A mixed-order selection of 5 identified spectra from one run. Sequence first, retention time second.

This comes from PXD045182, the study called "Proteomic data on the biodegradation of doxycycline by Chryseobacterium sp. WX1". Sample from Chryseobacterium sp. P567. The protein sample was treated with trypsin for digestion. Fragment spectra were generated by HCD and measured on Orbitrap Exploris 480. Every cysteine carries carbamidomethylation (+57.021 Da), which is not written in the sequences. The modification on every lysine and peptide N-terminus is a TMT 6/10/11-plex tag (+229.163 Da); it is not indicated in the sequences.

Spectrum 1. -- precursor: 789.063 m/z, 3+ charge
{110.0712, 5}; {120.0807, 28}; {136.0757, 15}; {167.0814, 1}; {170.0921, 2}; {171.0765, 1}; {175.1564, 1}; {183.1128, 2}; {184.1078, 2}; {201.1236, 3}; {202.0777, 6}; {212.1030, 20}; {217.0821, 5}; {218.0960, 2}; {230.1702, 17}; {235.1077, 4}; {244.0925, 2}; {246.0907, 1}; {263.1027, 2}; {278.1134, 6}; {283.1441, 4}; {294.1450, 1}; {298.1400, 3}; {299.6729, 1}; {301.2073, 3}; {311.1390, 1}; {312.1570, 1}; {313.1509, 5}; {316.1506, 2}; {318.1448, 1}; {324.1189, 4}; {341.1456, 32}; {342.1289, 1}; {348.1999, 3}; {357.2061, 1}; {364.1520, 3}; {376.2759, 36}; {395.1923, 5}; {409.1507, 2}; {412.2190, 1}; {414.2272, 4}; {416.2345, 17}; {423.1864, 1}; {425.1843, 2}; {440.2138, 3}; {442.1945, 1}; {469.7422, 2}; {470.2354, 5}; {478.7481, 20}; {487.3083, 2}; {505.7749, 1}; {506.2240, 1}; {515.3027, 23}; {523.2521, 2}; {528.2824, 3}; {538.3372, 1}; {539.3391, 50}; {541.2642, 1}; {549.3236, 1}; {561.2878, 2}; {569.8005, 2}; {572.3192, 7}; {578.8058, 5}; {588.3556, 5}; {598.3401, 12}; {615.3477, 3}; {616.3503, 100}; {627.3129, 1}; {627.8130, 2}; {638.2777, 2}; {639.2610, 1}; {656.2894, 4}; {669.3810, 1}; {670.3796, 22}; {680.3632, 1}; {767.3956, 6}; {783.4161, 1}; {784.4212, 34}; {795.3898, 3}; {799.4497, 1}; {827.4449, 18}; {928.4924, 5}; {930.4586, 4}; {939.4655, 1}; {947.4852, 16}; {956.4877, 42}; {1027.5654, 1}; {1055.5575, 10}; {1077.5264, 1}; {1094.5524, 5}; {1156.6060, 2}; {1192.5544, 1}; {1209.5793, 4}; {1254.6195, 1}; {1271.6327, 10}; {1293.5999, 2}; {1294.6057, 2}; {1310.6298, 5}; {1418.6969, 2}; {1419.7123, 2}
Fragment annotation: y_1 = 376.2759 | y_2 = 539.3391 | y_3 = 670.3796 | y_4 = 784.4212 | y_5 = 947.4852 | y_6 = 1094.5524 | y_7 = 1209.5793 | y_8 = 1310.6298 | b_1 = 301.2073 | b_2 = 416.2345 | b_3 = 515.3027 | b_4 = 616.3503 | b_6 = 827.4449 | b_7 = 956.4877 | b_8 = 1055.5575 | b_9 = 1156.6060 | b_10 = 1271.6327 | b_11 = 1418.6969 | y_4-NH3 = 767.3956 | y_5-NH3 = 930.4586 | y_6-NH3 = 1077.5264 | y_7-NH3 = 1192.5544 | y_8-NH3 = 1293.5999 | b_4-H2O = 598.3401 | b_7-NH3 = 939.4655 | a_3 = 487.3083 | a_4 = 588.3556 | a_6 = 799.4497 | a_7 = 928.4924 | a_8 = 1027.5654 | int. VT-H2O = 183.1128 | int. PN-CO = 184.1078 | int. VT = 201.1236 | int. PN = 212.1030 | int. TD = 217.0821 | int. NM-CO = 218.0960 | int. DF-CO = 235.1077 | int. NE = 244.0925 | int. NM = 246.0907 | int. DF = 263.1027 | int. YN = 278.1134 | int. FY-CO = 283.1441 | int. DVT-H2O = 298.1400 | int. FY = 311.1390 | int. TPN = 313.1509 | int. DVT = 316.1506 | int. PNE = 341.1456 | int. TDF = 364.1520 | int. YNM = 409.1507 | int. VTPN = 412.2190 | int. FYN = 425.1843 | int. PNEV = 440.2138 | int. TPNE = 442.1945 | int. PNEVT = 541.2642 | int. PNEVTD = 656.2894 | F immonium = 120.0807 | Y immonium = 136.0757 | cleaved tag = 230.1702 | y_8-NH3 M+1 = 1294.6057 | b_11 M+1 = 1419.7123
Candidate: ADVTPNEVTDFYNMYK
Certainty: confident, 99%
Recorded at 39.4 min

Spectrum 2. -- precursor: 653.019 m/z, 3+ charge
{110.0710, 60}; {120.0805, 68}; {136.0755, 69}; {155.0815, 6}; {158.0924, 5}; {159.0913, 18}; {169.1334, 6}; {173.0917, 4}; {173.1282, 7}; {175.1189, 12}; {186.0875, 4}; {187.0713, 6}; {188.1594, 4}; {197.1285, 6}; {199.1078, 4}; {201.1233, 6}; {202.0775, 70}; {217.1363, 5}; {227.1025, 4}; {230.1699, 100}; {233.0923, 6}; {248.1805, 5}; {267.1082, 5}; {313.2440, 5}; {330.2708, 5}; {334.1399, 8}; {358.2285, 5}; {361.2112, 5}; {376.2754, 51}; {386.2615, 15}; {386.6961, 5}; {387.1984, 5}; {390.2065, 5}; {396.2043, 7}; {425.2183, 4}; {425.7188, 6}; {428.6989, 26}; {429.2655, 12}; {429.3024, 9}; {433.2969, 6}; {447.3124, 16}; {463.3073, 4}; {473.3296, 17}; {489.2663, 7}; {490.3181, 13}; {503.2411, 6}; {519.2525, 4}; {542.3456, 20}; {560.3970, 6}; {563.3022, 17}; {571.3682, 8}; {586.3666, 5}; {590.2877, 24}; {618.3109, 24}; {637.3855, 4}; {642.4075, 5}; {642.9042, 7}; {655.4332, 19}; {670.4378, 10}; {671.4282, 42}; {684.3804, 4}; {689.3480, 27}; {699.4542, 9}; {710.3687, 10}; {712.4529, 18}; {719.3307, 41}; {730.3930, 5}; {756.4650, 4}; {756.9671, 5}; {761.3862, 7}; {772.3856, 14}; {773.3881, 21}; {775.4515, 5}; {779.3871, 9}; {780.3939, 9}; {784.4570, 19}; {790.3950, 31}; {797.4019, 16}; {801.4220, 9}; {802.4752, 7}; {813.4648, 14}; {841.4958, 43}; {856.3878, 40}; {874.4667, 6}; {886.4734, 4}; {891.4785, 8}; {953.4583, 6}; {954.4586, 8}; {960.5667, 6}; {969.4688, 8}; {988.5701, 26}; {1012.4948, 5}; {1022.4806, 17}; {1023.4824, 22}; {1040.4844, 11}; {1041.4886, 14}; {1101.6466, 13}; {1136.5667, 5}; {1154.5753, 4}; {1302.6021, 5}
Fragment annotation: y_1 = 175.1189 | y_3 = 390.2065 | y_4 = 519.2525 | y_5 = 590.2877 | y_6 = 719.3307 | y_7 = 856.3878 | y_7++ = 428.6989 | y_8 = 969.4688 | y_11 = 1302.6021 | b_1 = 358.2285 | b_2 = 429.2655 | b_3 = 542.3456 | b_4 = 655.4332 | b_5 = 712.4529 | b_6 = 841.4958 | b_7 = 988.5701 | b_8 = 1101.6466 | b_10++ = 684.3804 | y_1-NH3 = 158.0924 | a_7 = 960.5667 | int. GEF = 334.1399 | H immonium = 110.0710 | F immonium = 120.0805 | cleaved tag = 230.1699
Candidate: QALLGEFLHEAENTR
Certainty: confident, 99%
Recorded at 41.3 min

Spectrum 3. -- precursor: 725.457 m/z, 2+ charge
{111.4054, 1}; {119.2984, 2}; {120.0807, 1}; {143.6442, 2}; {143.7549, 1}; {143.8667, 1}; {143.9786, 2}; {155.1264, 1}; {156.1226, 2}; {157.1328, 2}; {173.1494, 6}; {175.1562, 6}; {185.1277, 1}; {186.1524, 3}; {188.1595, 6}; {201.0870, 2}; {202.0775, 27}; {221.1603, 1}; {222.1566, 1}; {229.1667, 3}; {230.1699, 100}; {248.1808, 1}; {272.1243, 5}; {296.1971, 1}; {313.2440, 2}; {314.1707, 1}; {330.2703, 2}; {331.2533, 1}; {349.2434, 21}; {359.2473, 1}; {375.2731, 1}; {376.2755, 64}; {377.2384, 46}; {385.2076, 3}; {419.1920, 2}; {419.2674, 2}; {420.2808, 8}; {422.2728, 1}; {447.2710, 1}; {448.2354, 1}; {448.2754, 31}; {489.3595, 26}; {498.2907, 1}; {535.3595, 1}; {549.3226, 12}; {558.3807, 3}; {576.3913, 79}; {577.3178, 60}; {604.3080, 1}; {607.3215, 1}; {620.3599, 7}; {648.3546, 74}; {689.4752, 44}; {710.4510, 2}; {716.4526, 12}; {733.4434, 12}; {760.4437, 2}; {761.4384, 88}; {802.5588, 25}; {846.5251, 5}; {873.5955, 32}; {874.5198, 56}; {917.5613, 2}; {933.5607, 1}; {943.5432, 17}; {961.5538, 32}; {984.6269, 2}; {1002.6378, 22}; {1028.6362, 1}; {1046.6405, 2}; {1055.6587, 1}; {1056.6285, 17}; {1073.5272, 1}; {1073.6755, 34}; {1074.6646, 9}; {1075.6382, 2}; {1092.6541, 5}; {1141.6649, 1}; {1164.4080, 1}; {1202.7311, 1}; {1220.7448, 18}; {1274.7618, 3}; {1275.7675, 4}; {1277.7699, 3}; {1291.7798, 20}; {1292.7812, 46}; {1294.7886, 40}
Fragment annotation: y_1 = 376.2755 | y_2 = 489.3595 | y_3 = 576.3913 | y_4 = 689.4752 | y_5 = 802.5588 | y_6 = 873.5955 | y_7 = 1002.6378 | y_8 = 1073.6755 | b_1 = 377.2384 | b_2 = 448.2754 | b_3 = 577.3178 | b_4 = 648.3546 | b_5 = 761.4384 | b_6 = 874.5198 | b_7 = 961.5538 | y_1-NH3 = 359.2473 | y_3-H2O = 558.3807 | y_7-H2O = 984.6269 | y_8-H2O = 1055.6587 | b_7-H2O = 943.5432 | b_8-H2O = 1056.6285 | a_1 = 349.2434 | a_2 = 420.2808 | a_3 = 549.3226 | a_4 = 620.3599 | a_5 = 733.4434 | a_6 = 846.5251 | a_7 = 933.5607 | precursor-H2O++ = 716.4526 | int. AL-CO = 157.1328 | int. AL = 185.1277 | int. AE = 201.0870 | int. AEA = 272.1243 | int. EAL = 314.1707 | int. AEAL = 385.2076 | F immonium = 120.0807 | cleaved tag = 230.1699
Candidate: FAEALISIK
Certainty: confident, 99%
Recorded at 41.5 min

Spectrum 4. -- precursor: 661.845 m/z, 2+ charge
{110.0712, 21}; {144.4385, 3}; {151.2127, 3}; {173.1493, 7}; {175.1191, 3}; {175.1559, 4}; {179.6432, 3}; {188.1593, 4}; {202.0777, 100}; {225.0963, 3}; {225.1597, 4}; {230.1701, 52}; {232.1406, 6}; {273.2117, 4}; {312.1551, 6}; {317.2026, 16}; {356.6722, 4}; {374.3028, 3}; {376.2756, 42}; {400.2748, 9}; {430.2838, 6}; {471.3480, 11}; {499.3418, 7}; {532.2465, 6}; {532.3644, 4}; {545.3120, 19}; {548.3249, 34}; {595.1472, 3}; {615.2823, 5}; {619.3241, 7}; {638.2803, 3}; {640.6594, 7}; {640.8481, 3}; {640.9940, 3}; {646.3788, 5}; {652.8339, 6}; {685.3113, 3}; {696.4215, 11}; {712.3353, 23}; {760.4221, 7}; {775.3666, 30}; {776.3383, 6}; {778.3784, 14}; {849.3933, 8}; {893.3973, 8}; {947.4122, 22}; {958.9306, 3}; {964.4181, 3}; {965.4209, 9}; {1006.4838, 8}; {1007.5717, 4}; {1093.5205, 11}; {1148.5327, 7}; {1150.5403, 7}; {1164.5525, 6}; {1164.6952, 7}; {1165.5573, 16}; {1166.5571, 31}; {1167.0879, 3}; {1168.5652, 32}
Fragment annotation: y_1 = 376.2756 | y_3 = 548.3249 | y_5 = 778.3784 | y_6 = 893.3973 | y_7 = 1006.4838 | b_1 = 317.2026 | b_2 = 430.2838 | b_3 = 545.3120 | b_5 = 775.3666 | b_7 = 947.4122 | precursor-H2O++ = 652.8339 | cleaved tag = 230.1701
Candidate: SLDDDGDK
Certainty: probable, 95%
Looks chimeric with: AVVM[+15.9949]NPVDHPM[+15.9949]GGGEGR [z=3] - y_1 = 175.1191 | y_2 = 232.1406 | b_2 = 400.2748 | b_3 = 499.3418 | y_6 = 532.2465 | b_4 = 646.3788 | b_5 = 760.4221 | y_8 = 776.3383
Recorded at 17.1 min

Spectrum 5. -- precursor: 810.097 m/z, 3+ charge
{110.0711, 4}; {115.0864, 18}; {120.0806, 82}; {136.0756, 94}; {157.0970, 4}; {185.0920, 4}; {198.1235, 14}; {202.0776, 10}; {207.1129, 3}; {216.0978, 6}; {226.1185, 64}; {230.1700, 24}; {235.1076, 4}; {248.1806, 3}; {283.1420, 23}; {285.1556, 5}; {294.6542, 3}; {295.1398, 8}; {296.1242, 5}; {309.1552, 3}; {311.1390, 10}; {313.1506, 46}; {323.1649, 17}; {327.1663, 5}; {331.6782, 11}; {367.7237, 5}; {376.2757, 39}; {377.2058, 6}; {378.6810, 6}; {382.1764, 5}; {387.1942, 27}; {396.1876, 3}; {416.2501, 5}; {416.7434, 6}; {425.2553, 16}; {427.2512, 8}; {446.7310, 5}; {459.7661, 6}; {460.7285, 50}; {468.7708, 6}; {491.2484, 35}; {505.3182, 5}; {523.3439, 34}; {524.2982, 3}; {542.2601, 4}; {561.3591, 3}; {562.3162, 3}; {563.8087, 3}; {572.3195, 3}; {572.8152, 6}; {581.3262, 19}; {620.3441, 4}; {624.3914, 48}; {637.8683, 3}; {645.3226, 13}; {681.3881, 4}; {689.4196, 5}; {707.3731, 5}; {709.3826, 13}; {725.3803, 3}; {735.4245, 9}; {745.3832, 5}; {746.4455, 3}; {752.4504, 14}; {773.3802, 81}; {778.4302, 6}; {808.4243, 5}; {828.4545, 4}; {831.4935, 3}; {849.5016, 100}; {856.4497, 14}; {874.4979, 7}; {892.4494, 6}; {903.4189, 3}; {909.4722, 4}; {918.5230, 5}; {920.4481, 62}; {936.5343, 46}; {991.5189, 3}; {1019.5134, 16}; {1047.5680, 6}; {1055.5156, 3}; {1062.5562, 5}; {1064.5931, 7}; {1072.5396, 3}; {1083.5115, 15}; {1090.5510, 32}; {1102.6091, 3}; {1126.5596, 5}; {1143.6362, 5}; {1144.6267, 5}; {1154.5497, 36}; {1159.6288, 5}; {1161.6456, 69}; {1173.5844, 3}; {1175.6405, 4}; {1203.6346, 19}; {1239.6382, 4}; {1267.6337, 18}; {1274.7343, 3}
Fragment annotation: y_1 = 376.2757 | y_2 = 523.3439 | y_3 = 624.3914 | y_4 = 752.4504 | y_5 = 849.5016 | y_5++ = 425.2553 | y_6 = 936.5343 | y_6++ = 468.7708 | y_7 = 1064.5931 | y_8 = 1161.6456 | y_8++ = 581.3262 | y_9 = 1274.7343 | y_9++ = 637.8683 | y_12++ = 828.4545 | b_1 = 377.2058 | b_2 = 491.2484 | b_4 = 645.3226 | b_5 = 773.3802 | b_6 = 920.4481 | b_7 = 1083.5115 | b_8 = 1154.5497 | b_9 = 1267.6337 | y_4-NH3 = 735.4245 | y_4-H2O++ = 367.7237 | y_5-H2O = 831.4935 | y_5-H2O++ = 416.2501 | y_5-NH3++ = 416.7434 | y_6-H2O = 918.5230 | y_6-H2O++ = 459.7661 | y_7-NH3 = 1047.5680 | y_8-H2O = 1143.6362 | y_8-NH3 = 1144.6267 | y_8-H2O++ = 572.3195 | y_8-NH3++ = 572.8152 | b_2-CH4SO = 427.2512 | b_5-CH4SO = 709.3826 | b_6-CH4SO = 856.4497 | b_6-NH3 = 903.4189 | b_7-CH4SO = 1019.5134 | b_8-CH4SO = 1090.5510 | b_9-CH4SO = 1203.6346 | a_5 = 745.3832 | a_6 = 892.4494 | a_7 = 1055.5156 | a_8 = 1126.5596 | a_9 = 1239.6382 | int. SP-CO = 157.0970 | int. SP = 185.0920 | int. PQ-CO = 198.1235 | int. YA-CO = 207.1129 | int. QS = 216.0978 | int. PQ = 226.1185 | int. YA = 235.1076 | int. PGQ = 283.1420 | int. PQS-H2O = 295.1398 | int. PQT-H2O = 309.1552 | int. FY = 311.1390 | int. PQS = 313.1506 | int. PQT = 327.1663 | int. FYA = 382.1764 | F immonium = 120.0806 | Y immonium = 136.0756 | cleaved tag = 230.1700
Candidate: M[+15.9949]NPGQFYALPQSPQTFK
Certainty: confident, 99%
Recorded at 35.8 min